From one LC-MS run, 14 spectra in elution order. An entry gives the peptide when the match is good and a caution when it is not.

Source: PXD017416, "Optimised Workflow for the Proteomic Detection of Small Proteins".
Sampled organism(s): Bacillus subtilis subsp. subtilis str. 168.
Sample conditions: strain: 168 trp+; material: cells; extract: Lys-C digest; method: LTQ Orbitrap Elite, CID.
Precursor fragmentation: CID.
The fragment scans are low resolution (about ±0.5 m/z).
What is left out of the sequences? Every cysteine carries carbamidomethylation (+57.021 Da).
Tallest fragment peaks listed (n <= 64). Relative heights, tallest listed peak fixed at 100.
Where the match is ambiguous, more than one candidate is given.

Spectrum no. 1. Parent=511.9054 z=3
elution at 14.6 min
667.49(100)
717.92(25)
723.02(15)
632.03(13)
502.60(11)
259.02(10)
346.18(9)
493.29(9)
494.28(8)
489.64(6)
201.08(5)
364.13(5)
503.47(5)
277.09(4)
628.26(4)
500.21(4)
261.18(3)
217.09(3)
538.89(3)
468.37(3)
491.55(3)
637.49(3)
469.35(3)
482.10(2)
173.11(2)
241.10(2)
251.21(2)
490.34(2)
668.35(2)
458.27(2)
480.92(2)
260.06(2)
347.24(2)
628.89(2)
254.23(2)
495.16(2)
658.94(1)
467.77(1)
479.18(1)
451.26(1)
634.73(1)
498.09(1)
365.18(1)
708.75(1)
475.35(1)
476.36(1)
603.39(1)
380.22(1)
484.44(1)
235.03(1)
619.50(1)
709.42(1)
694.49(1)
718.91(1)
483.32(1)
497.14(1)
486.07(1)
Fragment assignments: {"261.18": "y2 +NK", "538.89": "y9++", "632.03": "y11++ +GE", "667.49": "y12++ +A", "717.92": "y13++ +T", "201.08": "b2 +VT", "637.49": "b12++", "173.11": "a2"}
Best match: VTAGEVDKDDQDNK, probability 99%

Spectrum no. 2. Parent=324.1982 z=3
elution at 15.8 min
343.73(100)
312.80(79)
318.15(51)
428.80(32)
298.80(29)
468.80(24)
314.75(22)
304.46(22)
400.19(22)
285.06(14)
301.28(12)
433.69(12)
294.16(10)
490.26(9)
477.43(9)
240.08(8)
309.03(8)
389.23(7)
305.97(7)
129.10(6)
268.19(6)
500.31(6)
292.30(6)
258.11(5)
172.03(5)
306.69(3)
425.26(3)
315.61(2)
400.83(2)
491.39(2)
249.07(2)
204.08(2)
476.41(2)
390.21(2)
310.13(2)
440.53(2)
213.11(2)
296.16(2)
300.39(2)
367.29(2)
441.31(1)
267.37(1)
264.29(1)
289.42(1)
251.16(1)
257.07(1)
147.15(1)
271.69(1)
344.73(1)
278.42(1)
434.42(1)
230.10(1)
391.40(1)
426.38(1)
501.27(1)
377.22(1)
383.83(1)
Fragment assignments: {"294.16": "y5++", "343.73": "y6++ +V", "400.19": "y7++ +I", "428.80": "y8++ +G", "172.03": "b2 +NG", "285.06": "b3 +I", "129.10": "y1-H2O", "268.19": "b3-NH3", "318.15": "prec-H2O+++"}
Best match: NGIVNVRAK, probability 99%

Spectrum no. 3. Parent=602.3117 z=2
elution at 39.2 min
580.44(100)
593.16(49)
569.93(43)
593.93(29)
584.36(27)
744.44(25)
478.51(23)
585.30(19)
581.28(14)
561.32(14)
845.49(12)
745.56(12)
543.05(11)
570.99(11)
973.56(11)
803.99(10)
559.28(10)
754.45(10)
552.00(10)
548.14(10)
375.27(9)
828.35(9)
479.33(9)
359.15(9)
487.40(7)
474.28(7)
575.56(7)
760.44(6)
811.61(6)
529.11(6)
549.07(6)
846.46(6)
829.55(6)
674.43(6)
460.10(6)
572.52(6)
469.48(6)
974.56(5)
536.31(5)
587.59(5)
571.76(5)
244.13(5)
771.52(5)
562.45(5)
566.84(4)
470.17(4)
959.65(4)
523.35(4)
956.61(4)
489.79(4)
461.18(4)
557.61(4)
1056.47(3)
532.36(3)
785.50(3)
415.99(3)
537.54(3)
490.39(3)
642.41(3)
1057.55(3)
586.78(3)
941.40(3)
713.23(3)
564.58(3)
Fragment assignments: {"744.44": "y5", "845.49": "y6 +T", "973.56": "y7 +Q", "552.00": "y8++ +E", "359.15": "b3 +TEQ", "460.10": "b4 +T", "956.61": "y7-NH3", "478.51": "y7-H2O++", "593.16": "prec-H2O++", "745.56": "y5 isotope", "846.46": "y6 isotope", "974.56": "y7 isotope"}
Best match: TEQTPWWKK, probability 99%

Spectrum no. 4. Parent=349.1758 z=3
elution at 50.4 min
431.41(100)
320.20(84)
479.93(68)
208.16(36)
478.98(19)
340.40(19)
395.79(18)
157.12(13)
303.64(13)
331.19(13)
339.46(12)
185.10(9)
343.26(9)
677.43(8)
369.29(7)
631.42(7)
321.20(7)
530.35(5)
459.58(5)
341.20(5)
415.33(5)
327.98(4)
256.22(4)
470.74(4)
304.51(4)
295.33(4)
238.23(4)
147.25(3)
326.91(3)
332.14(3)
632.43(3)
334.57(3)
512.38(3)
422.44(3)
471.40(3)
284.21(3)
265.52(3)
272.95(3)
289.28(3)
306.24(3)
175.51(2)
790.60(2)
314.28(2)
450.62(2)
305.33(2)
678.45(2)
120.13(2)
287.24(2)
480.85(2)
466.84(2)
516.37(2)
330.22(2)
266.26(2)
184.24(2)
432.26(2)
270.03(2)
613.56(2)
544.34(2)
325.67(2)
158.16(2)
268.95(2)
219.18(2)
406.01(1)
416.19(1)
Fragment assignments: {"147.25": "y1 +K", "284.21": "y2 +H", "415.33": "y3 +M", "208.16": "y3++", "530.35": "y4 +D", "677.43": "y5 +F", "339.46": "y5++", "790.60": "y6 +L", "395.79": "y6++", "431.41": "y7++ +A", "479.93": "y8++ +P", "320.20": "y8+++", "185.10": "b2 +SP", "256.22": "b3 +A", "369.29": "b4 +L", "516.37": "b5 +F", "631.42": "b6 +D", "512.38": "y4-H2O", "238.23": "b3-H2O", "157.12": "a2", "343.26": "prec-H2O+++", "120.13": "immonium F", "416.19": "y3 isotope", "632.43": "b6 isotope", "678.45": "y5 isotope"}
Best match: SPALFDMHK, probability 99%

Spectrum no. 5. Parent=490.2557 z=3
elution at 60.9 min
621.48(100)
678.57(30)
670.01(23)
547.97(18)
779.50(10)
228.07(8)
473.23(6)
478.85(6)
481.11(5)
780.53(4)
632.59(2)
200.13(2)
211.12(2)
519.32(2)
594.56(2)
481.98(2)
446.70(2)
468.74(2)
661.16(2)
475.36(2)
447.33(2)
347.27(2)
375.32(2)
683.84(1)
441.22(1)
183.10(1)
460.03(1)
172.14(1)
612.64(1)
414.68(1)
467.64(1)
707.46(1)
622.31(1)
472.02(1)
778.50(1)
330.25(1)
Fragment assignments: {"547.97": "y9++", "621.48": "y10++ +F", "678.57": "y11++ +N", "228.07": "b2 +LN", "211.12": "b2-NH3", "473.23": "b4-NH3", "200.13": "a2"}
Best match: LNFDSNALYRQK, probability 99%

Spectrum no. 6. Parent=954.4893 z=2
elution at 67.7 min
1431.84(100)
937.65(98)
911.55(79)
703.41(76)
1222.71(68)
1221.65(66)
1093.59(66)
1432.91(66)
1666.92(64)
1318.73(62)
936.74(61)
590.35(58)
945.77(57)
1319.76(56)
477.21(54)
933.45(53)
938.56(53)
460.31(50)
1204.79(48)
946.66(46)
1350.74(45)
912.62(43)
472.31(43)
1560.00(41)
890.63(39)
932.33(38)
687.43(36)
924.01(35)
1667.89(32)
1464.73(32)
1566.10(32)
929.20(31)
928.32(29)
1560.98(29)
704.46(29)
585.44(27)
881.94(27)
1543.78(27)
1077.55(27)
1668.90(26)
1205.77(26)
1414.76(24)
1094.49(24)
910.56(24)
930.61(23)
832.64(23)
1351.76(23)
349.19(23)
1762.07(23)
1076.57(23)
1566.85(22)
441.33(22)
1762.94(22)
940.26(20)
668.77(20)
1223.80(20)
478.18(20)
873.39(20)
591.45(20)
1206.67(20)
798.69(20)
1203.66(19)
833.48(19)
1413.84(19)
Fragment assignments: {"349.19": "y3 +SDK", "477.21": "y4 +Q", "590.35": "y5 +I", "703.41": "y6 +L", "832.64": "y7 +E", "1093.59": "y9 +FN", "1221.65": "y10 +Q", "1350.74": "y11 +E", "1464.73": "y12 +N", "1666.92": "y14 +TT", "890.63": "y15++ +I", "687.43": "b6", "1076.57": "b9 +QFN", "1318.73": "b11 +EL", "1431.84": "b12 +I", "1560.00": "b13 +Q", "1762.07": "b15 +SD", "460.31": "y4-NH3", "1203.66": "y10-H2O", "1413.84": "b12-H2O", "1414.76": "b12-NH3", "945.77": "prec-H2O++", "478.18": "y4 isotope", "591.45": "y5 isotope", "704.46": "y6 isotope", "1094.49": "y9 isotope", "1319.76": "b11 isotope", "1351.76": "y11 isotope", "1432.91": "b12 isotope", "1560.98": "b13 isotope", "1667.89": "y14 isotope"}
Best match: KITTNEQFNELIQSDK, probability 99%

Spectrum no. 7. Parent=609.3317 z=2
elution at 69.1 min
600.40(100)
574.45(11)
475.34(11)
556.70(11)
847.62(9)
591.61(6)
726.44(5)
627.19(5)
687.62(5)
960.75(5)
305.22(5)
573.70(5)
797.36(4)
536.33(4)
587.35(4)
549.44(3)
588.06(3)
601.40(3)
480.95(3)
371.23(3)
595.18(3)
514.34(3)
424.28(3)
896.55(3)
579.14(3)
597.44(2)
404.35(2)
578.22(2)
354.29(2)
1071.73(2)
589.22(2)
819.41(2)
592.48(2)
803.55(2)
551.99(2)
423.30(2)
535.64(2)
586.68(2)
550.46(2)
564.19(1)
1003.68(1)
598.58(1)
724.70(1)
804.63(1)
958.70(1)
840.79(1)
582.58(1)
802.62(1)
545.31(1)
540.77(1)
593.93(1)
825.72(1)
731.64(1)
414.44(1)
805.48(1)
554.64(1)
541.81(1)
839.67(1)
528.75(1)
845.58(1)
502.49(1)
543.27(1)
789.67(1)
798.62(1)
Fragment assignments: {"305.22": "y3 +TGK", "404.35": "y4 +V", "475.34": "y5 +A", "574.45": "y6 +V", "687.62": "y7 +I", "847.62": "y8 +C", "424.28": "y8++", "960.75": "y9 +I", "480.95": "y9++", "371.23": "b3 +QEI", "354.29": "b3-NH3", "514.34": "b4-NH3", "726.44": "b6-NH3", "797.36": "b7-NH3", "896.55": "b8-NH3", "600.40": "prec-H2O++"}
Best match: QEICIVAVTGK, probability 99%

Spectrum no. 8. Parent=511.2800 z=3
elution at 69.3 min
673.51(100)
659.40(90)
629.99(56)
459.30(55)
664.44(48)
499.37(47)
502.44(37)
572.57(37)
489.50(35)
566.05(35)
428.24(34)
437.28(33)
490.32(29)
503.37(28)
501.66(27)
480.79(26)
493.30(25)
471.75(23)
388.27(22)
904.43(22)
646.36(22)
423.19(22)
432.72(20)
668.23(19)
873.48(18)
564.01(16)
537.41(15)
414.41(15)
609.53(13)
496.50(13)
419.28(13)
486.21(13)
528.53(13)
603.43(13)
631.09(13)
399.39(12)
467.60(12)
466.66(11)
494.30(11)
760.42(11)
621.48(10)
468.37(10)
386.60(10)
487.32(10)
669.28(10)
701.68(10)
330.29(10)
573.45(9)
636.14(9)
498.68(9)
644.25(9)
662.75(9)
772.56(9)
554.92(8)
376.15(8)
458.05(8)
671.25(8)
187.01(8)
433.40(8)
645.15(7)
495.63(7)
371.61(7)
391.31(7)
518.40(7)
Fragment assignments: {"388.27": "y4", "459.30": "y5 +A", "659.40": "y7 +SI", "772.56": "y8 +L", "609.53": "y12++", "673.51": "y14++ +GA", "187.01": "b2 +GE", "760.42": "b8", "480.79": "b10++ +LS", "537.41": "b11++ +I", "371.61": "b8-H2O++", "471.75": "b10-H2O++", "330.29": "b7++ or y7++", "428.24": "b9-H2O++ or y9-H2O++", "437.28": "y9++ or b9++", "572.57": "y6 or b12++", "873.48": "b9 or y9"}
Best match: GEGARGMTLSIALAGK, probability 99%

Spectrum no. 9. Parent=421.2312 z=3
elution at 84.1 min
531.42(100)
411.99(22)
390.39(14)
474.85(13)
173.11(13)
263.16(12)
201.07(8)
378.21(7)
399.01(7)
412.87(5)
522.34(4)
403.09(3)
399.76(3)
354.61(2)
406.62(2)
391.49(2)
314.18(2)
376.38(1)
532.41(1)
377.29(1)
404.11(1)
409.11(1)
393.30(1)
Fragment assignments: {"474.85": "y8++", "531.42": "y9++ +I", "354.61": "y9+++", "201.07": "b2 +SL", "522.34": "y9-H2O++", "173.11": "a2"}
Best match: SLIDTVVHYSK, probability 60%; none of these, probability 40%

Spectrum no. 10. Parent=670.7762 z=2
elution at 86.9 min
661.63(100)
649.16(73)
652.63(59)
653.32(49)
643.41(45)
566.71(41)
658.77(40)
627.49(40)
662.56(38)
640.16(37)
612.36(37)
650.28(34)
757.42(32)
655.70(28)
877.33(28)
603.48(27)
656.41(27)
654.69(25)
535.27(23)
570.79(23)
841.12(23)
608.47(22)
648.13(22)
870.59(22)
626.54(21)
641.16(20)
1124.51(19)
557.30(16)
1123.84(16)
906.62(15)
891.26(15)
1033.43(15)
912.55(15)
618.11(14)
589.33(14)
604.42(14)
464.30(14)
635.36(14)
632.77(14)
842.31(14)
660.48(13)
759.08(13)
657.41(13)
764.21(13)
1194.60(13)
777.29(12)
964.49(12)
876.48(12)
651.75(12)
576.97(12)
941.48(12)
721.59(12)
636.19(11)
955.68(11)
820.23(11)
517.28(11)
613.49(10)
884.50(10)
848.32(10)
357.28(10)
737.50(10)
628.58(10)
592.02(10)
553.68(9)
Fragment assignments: {"464.30": "y4", "737.50": "y6 +CL", "517.28": "b5", "764.21": "b7 +SC", "877.33": "b8 +L", "964.49": "b9 +S", "1124.51": "y10 or b10", "661.63": "prec-H2O++"}
Best match: DTGQDSCLSCVV, probability 90%

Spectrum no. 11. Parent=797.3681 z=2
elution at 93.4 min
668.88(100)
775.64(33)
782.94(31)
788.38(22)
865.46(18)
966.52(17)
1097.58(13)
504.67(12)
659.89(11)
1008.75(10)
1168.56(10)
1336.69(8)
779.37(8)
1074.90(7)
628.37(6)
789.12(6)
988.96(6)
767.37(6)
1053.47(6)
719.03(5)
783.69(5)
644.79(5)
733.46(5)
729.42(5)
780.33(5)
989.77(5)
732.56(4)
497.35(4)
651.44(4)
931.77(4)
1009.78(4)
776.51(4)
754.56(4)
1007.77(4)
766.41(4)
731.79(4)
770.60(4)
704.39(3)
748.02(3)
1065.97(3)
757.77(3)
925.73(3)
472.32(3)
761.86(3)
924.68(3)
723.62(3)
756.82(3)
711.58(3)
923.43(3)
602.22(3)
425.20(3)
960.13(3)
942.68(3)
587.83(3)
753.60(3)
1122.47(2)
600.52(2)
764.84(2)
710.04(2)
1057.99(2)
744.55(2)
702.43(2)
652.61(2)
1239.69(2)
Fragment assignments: {"865.46": "y7", "966.52": "y8 +T", "1097.58": "y9 +M", "1168.56": "y10 +A", "1239.69": "y11 +A", "1336.69": "y12 +P", "668.88": "y12++", "704.39": "y13++ +A", "497.35": "b5", "628.37": "b6 +M", "729.42": "b7 +T", "659.89": "y12-H2O++", "788.38": "prec-H2O++"}
Best match: WAPAAMTPFTEDEK, probability 99%

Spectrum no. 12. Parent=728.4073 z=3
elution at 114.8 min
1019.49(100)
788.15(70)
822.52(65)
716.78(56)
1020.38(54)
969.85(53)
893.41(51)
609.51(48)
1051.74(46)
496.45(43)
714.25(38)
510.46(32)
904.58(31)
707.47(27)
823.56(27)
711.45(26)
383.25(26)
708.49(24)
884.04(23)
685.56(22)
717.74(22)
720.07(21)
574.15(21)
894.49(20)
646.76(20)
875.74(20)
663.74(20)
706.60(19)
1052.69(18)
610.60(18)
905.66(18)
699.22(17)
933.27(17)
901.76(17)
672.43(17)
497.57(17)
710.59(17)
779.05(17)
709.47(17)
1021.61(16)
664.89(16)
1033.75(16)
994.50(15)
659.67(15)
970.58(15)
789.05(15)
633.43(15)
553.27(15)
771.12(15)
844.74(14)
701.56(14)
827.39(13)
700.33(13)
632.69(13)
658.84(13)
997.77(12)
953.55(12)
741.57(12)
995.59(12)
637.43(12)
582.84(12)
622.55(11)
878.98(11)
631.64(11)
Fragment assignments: {"383.25": "y3 +HVK", "496.45": "y4 +I", "609.51": "y5 +L", "822.52": "y7 +NV", "893.41": "y8 +A", "994.50": "y9 +T", "1051.74": "y10 +G", "582.84": "y11++ +L", "904.58": "b8", "1019.49": "b9 +D", "510.46": "b9++", "788.15": "b15++", "844.74": "b16++ +L", "969.85": "b18++ +IH", "497.57": "y4 isotope", "610.60": "y5 isotope", "823.56": "y7 isotope", "894.49": "y8 isotope", "905.66": "b8 isotope", "995.59": "y9 isotope", "1020.38": "b9 isotope", "1052.69": "y10 isotope"}
Best match: MFARDIGIDLGTANVLIHVK, probability 99%

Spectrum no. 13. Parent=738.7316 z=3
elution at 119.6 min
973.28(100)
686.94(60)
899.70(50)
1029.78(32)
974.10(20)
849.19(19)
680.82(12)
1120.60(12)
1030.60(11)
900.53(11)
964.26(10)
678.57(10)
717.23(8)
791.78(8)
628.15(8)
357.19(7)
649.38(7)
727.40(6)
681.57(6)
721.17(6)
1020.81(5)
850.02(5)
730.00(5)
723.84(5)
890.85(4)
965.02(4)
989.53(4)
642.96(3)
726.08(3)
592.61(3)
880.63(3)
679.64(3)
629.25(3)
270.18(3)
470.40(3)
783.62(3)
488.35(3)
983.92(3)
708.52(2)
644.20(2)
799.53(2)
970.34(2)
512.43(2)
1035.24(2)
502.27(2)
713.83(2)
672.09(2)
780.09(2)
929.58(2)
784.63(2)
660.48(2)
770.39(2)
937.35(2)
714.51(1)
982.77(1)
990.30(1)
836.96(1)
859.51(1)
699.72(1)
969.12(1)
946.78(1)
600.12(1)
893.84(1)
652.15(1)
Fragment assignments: {"488.35": "y4", "592.61": "y10++", "628.15": "y11++ +A", "678.57": "y12++ +T", "791.78": "y14++ +IL", "849.19": "y15++ +D", "899.70": "y16++ +T", "973.28": "y17++ +F", "1029.78": "y18++ +I", "686.94": "y18+++", "270.18": "b3 +GVI", "357.19": "y3-H2O", "964.26": "y17-H2O++", "680.82": "y18-H2O+++"}
Best match: GVIFTDILTAAREHSDLVEK, probability 99%

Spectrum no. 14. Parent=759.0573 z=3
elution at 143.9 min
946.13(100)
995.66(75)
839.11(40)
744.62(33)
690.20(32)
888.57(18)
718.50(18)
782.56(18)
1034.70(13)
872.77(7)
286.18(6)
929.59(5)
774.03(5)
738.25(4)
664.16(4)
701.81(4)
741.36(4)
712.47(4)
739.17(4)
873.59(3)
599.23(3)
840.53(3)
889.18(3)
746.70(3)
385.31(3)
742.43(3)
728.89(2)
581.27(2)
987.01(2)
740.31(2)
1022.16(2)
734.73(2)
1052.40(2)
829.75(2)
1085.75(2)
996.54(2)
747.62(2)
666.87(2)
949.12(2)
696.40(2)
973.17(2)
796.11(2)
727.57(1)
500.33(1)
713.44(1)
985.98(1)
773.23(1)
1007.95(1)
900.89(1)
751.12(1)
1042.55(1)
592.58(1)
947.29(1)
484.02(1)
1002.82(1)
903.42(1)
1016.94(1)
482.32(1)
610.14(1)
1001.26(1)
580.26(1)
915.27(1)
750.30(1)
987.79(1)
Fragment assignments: {"690.20": "y11++", "718.50": "y12++ +G", "782.56": "y13++ +Q", "839.11": "y14++ +L", "888.57": "y15++ +V", "946.13": "y16++ +D", "995.66": "y17++ +V", "1052.40": "y18++ +L", "286.18": "b3 +DGL", "385.31": "b4 +V", "599.23": "b6 +DV", "712.47": "b7 +L", "840.53": "b8 +Q", "581.27": "b6-H2O", "713.44": "b7 isotope"}
Best match: DGLVDVLQGEYNLLNREAEK, probability 99%